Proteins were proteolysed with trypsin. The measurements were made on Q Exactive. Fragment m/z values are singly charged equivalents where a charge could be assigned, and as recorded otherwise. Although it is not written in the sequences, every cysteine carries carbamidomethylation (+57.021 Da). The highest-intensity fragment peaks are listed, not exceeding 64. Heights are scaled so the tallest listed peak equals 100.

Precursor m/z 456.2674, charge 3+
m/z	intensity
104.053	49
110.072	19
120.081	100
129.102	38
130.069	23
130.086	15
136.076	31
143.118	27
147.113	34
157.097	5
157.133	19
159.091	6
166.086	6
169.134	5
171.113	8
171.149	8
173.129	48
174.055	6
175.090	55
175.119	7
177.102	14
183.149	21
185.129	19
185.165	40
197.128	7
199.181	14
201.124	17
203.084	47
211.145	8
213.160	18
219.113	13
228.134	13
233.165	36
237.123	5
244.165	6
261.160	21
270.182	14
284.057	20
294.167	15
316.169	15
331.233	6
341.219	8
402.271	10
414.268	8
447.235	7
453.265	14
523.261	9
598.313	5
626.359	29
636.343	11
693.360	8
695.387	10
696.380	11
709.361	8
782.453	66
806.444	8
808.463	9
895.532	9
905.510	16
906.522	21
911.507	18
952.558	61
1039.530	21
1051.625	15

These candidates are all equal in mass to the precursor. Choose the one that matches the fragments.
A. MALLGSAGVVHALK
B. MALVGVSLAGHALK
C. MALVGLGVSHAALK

Answer: C

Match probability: 0.99
Ion assignments: y8 782.453, y10 952.558, a2 175.090, immonium M 104.053, b2 203.084, y1-H2O 129.102, y1 147.113, y6 626.359, immonium H 110.072, y1-NH3 130.086, y11 1051.625, b3 316.169, int. LVG 270.182, int. GLG 228.134, y4 402.271, y9 895.532, int. ALVG 341.219, y3 331.233